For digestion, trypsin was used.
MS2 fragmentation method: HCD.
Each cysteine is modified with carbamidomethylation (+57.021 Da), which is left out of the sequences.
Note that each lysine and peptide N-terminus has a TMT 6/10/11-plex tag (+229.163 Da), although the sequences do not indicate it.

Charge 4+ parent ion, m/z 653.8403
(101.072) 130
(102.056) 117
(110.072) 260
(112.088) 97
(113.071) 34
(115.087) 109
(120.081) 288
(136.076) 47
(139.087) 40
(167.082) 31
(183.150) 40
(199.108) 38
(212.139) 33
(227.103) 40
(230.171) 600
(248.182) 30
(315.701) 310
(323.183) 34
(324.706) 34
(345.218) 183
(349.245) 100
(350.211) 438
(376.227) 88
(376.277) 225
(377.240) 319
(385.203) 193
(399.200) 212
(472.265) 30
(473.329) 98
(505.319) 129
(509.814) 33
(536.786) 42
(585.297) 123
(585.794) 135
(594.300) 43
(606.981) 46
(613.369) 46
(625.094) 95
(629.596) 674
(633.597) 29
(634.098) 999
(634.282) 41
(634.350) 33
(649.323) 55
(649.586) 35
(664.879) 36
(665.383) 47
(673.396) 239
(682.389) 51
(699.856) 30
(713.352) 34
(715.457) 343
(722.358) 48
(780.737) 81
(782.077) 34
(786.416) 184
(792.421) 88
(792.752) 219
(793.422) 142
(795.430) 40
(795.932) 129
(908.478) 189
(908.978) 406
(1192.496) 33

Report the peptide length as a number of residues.
Length: 17 residues.

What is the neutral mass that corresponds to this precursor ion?
2611.332 Da; that is (m/z − 1.00728) times 4.

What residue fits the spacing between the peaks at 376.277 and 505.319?
The spacing comes out at 129.042. That corresponds to glutamate (E), residue mass 129.043.

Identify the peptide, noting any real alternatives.
* FPRS(ph)PEEDQQAFRPLEK (99%)

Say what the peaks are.
101.07  Imm-Q
102.06  Imm-E
112.09  Imm-R-NH3
120.08  Imm-F
230.17  intact tag
315.70  b3++
349.25  a1
350.21  b4-H3PO4++
376.28  y1
377.24  b1
399.20  b4++
472.27  int AFRP
505.32  y2
509.81  y6++
585.30  b8-H3PO4++
585.79  b8-H3PO4++ iso1
613.37  b3-NH3
634.28  b8++
649.59  parent-NH3++++
664.88  y9-NH3++
665.38  y9-NH3++ iso1
673.40  y9++
713.35  b10-H3PO4++
715.46  y4
795.43  y11++
908.48  y13++
908.98  y13++ iso1

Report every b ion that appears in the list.
b1, b3, b4 and b8.